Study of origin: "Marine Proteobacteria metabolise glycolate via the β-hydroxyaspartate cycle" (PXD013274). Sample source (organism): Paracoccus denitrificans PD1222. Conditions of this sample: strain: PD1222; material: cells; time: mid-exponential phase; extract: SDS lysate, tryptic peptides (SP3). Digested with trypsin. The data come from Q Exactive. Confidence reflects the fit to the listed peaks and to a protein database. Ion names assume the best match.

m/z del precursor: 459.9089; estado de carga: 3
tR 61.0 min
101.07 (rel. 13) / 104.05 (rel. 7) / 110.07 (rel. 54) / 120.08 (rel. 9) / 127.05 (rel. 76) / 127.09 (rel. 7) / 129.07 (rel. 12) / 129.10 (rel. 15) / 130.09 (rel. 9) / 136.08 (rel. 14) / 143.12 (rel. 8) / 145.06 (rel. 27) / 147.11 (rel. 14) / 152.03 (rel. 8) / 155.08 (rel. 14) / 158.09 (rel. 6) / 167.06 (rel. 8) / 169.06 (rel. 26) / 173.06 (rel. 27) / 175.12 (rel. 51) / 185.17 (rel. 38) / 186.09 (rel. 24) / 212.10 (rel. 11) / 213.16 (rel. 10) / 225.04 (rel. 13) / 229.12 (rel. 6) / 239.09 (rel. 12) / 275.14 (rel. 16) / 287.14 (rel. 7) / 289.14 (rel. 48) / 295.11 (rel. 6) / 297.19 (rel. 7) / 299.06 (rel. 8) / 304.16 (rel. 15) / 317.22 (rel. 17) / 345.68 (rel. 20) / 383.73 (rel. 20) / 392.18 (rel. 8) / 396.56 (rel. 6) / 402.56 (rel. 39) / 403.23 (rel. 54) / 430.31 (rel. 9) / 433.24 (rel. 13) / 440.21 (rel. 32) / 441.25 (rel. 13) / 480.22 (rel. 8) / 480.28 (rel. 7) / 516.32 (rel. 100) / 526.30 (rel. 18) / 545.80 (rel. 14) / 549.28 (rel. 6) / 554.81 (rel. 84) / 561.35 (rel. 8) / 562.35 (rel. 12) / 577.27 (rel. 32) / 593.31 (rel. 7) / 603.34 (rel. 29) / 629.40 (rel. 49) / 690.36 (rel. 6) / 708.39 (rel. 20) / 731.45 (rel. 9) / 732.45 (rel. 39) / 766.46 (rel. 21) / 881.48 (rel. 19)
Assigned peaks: 175.12 [y1], 304.16 [y2], 403.23 [y3], 516.32 [y4], 629.40 [y5], 766.46 [y6], 383.73 [y6^2+], 881.48 [y7], 526.30 [y9^2+], 554.81 [y10^2+], 603.34 [y11^2+], 402.56 [y11^3+], 173.06 [b2], 158.09 [y1-17], 287.14 [y2-17], 545.80 [y10-18^2+], 145.06 [a2], 127.09 [int PG-28], 155.08 [int PG], 185.17 [int LV-28], 212.10 [int PGG], 213.16 [int LV], 229.12 [int LD], 440.21 [int PGGLD], 577.27 [int PGGLDH], 110.07 [immonium H]
First choice: GDPGGLDHLLVER (prob. 0.99)
Mods: none | Chemical formula: C59H96N18O20 | Mass error: +0.0 ppm | Bond coverage: 10 of 12 | Source protein: GumN family protein (Pden_3656, A1B879) | Residues: 184-196 | Taxon: Paracoccus denitrificans | Measured neutral mass: 1376.705 Da | Order not fixed by the main ion series: G1-D2, G5-L6
Likely interfering peptide: GQGLMLGLK (2+, m/z 458.77): 147.11 [y1], 186.09 [b2], 317.22 [y3], 430.31 [y4], 561.35 [y5], 731.45 [y7]